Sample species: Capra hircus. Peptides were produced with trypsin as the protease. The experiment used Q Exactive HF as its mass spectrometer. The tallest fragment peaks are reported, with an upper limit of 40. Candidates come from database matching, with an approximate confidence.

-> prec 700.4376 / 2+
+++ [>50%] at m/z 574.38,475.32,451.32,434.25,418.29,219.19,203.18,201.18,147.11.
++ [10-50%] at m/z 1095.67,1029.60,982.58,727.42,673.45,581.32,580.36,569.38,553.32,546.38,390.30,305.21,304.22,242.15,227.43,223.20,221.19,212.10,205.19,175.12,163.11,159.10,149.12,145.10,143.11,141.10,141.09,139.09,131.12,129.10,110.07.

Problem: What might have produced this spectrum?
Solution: (itraq8)-LGVVFEK(itraq8)
Match probability: 0.99

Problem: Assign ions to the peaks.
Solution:
ion	m/z
intact tag	305.21
a1	390.30
b1	418.29
y1	451.32
b2	475.32
a3	546.38
b3	574.38
y2	580.36
b4	673.45
y3	727.42
y6	982.58

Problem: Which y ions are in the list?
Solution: y1, y2, y3 and y6.

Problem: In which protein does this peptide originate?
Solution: phosphatidylinositol-3,4,5-trisphosphate 5-phosphatase (A0A8C2P165), residues 446 to 452 (shared; other genes: 3).